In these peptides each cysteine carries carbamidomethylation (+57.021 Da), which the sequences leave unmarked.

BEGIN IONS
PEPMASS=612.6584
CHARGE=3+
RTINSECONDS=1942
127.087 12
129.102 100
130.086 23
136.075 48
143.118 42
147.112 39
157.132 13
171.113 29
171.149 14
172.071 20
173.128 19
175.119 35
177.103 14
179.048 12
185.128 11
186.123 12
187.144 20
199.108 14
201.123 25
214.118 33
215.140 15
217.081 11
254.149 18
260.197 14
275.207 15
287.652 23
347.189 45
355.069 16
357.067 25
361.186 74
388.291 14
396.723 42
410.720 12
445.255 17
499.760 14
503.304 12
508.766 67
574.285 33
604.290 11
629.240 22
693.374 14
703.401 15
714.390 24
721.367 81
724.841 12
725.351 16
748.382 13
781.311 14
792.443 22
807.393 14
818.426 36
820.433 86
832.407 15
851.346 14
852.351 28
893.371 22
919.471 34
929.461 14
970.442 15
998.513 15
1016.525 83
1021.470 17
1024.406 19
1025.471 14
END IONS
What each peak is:
147.11	y1 +K
275.21	y2 +K
388.29	y3 +I
703.40	y6 +EAD
818.43	y7 +D
919.47	y8 +T
1016.53	y9 +P
508.77	y9++
445.26	b4
287.65	b5++ +E
721.37	b6 +F
361.19	b6++
820.43	b7 +V
410.72	b7++
724.84	b13++
129.10	y1-H2O
130.09	y1-NH3
998.51	y9-H2O
499.76	y9-H2O++
177.10	b2-H2O
693.37	a6
792.44	a7
171.11	PT-CO internal
199.11	PT internal
217.08	TD internal
629.24	PTDEAD internal
Assignment: PPLHEFVPTDEADIKK [very strong, 99%]
Modified residues: none
Molecular formula: C84H130N20O26
Calculated monoisotopic mass: 1834.9465 Da
Matched intensity: 53%
Cleavage: one end was not made by the enzyme
Order not fixed by the main ion series: P1-H4, E11-D13

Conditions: Cleaved with trypsin.